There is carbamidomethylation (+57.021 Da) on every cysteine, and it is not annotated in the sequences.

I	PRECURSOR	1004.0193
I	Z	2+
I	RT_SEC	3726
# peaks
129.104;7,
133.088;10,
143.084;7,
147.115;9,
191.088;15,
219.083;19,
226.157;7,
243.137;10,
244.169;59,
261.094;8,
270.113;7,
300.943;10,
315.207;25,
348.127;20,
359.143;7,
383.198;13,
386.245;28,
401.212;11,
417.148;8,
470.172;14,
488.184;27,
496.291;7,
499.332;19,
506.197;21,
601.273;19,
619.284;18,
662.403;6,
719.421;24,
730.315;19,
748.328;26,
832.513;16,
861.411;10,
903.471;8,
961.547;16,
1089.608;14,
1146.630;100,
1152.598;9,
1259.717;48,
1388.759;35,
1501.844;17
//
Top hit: SMESALEIGQELGYIAAPK (high)
Modifications: none
Monoisotopic mass: 2006.0030 Da
Error: +10.5 ppm
Residues the ladder does not order: S1-M2, S4-A5, E11-L12
Identified fragments:
y1	147.12
y2	244.17
y3	315.21
y4	386.25
y5	499.33
y6	662.40
y7	719.42
y9	961.55
y10	1089.61
y11	1146.63
y12	1259.72
y13	1388.76
y14	1501.84
b2	219.08
b3	348.13
b5	506.20
b6	619.28
b7	748.33
b8	861.41
y1-18	129.10
y2-18	226.16
b4-18	417.15
b5-18	488.18
b6-18	601.27
b7-18	730.32
a2	191.09
internal AA	143.08
internal LE	243.14
internal ME	261.09
internal ESAL	401.21

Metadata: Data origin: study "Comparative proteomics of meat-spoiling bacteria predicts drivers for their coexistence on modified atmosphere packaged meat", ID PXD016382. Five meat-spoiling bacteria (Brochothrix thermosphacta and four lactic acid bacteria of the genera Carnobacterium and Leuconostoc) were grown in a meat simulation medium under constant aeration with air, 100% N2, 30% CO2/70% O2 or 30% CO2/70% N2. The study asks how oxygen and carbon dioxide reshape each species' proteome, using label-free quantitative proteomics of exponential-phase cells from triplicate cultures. Conditions of this sample: material: bacterial cells; medium: meat simulation medium; time: exponential growth phase. Digestion was done with trypsin. MS2 spectra: HCD, acquired on Q Exactive HF-X.